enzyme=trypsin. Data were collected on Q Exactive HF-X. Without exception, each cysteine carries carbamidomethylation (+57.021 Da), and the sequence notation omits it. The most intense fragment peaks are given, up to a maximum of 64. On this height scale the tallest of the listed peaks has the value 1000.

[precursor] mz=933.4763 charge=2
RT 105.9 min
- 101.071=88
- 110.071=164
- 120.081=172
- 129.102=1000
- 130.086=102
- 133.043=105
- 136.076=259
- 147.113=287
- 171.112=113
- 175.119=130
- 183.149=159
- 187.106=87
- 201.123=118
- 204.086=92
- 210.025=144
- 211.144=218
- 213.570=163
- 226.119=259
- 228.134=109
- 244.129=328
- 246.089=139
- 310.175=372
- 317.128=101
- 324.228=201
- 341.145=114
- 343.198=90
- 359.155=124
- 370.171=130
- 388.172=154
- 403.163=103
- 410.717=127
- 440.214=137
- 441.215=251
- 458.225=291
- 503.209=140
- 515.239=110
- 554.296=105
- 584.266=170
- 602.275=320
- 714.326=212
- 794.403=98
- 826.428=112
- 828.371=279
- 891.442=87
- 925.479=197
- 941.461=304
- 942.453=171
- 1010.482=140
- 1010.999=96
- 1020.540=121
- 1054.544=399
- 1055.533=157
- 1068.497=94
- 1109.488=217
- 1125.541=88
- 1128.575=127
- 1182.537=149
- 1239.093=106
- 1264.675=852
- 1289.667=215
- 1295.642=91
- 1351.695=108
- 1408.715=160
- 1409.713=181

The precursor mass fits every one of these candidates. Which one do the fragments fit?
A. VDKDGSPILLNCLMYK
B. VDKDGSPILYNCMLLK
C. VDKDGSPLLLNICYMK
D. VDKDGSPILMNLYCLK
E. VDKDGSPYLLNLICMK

Option A, VDKDGSPILLNCLMYK. Ion types: b and y; matched: 16 for A, 11 for B, 14 for C, 11 for D and 9 for E.

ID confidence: 0.99
Assignments: 129.102 y1-H2O; 130.086 y1-NH3; 133.043 imm C(cam); 136.076 imm Y; 147.113 y1; 183.149 int PI-CO; 187.106 a2; 211.144 int PI; 228.134 int LN; 244.129 int DK; 310.175 y2; 324.228 int PIL; 343.198 b3; 359.155 int DKD; 440.214 b4-H2O; 441.215 y3; 458.225 b4; 515.239 b5; 554.296 y4; 584.266 b6-H2O; 602.275 b6; 714.326 y5; 794.403 b8-H2O; 826.428 y14 2+; 828.371 y6; 941.461 y7; 1054.544 y8; 1264.675 y10; 1295.642 b12-NH3; 1351.695 y11; 1408.715 y12; 1409.713 y12 isotope